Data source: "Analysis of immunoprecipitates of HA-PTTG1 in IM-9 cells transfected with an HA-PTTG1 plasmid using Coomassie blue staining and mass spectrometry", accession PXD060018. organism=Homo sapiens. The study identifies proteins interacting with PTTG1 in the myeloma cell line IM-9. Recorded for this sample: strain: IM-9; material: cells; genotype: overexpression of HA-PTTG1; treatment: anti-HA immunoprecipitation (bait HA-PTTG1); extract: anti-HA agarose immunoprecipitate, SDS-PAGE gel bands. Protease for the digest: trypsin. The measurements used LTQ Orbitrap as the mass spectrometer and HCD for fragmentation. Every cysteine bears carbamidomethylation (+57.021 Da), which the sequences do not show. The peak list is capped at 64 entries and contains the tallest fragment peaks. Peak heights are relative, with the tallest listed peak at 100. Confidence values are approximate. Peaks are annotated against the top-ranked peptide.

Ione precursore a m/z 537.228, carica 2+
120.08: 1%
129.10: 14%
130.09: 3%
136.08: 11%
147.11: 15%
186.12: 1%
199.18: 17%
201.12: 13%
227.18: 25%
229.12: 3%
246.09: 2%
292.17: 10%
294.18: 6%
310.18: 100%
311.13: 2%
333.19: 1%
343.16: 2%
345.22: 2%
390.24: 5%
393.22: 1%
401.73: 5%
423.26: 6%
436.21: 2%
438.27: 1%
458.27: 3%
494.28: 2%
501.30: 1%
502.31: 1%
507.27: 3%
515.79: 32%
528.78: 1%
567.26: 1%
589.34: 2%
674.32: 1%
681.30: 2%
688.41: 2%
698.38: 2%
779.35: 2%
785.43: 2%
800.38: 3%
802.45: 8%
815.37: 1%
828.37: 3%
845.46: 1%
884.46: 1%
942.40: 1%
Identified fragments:
- y4, 436.21
- y5 +M, 567.26
- y6 +N, 681.30
- y7 +F, 828.37
- y8 +N, 942.40
- b2 +MN, 246.09
- F immonium, 120.08
Likeliest peptide: MNFNMSSSR
P(correct): 0.90
Mods: none | Theoretical neutral mass: 1072.4430 Da | Share of listed intensity explained: 4% | Precursor neutral mass: 1072.441 Da | Cleavage: one end was not made by the enzyme | Residues the ladder does not order: S6-R9